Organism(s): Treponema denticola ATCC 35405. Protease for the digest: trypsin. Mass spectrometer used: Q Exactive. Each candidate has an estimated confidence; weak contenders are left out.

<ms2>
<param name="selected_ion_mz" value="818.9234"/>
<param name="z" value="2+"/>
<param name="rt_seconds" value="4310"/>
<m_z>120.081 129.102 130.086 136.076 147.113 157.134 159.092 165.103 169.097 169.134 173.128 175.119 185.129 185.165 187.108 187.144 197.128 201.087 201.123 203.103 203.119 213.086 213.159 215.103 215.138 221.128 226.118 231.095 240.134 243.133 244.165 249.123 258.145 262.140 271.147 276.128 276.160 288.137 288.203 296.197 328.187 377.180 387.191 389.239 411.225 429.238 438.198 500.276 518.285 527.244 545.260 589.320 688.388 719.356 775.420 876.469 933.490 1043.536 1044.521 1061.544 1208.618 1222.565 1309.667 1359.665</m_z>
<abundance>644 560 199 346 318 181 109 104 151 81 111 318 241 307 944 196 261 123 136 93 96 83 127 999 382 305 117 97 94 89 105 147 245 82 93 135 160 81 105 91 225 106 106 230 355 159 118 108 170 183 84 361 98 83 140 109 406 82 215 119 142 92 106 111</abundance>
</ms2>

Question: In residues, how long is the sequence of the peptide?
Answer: Residues: 15.

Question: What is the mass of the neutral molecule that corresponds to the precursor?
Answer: 1635.832 Da [(m/z − 1.00728) × 2].

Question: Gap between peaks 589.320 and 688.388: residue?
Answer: The gap is 99.068, which matches valine (V), residue mass 99.068.

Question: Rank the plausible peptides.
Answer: DVITFQGTSVAEIEK
Match probability: 99%

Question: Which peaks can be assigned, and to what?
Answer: 147.113 = y1+ | 389.239 = y3+ | 518.285 = y4+ | 589.320 = y5+ | 688.388 = y6+ | 775.420 = y7+ | 876.469 = y8+ | 933.490 = y9+ | 1061.544 = y10+ | 1208.618 = y11+ | 1309.667 = y12+ | 215.103 = b2+ | 328.187 = b3+ | 429.238 = b4+ | 129.102 = y1-H2O+ | 130.086 = y1-NH3+ | 258.145 = y2-H2O+ | 500.276 = y4-H2O+ | 1043.536 = y10-H2O+ | 1044.521 = y10-NH3+ | 411.225 = b4-H2O+ | 187.108 = a2+ | 185.165 = int VI-CO | 187.144 = int IT-CO | 197.128 = int IT-H2O | 201.087 = int AE | 213.159 = int VI | 215.138 = int IT | 221.128 = int TF-CO | 243.133 = int EI | 249.123 = int TF | 377.180 = int TFQ | 387.191 = int SVAE | 120.081 = imm F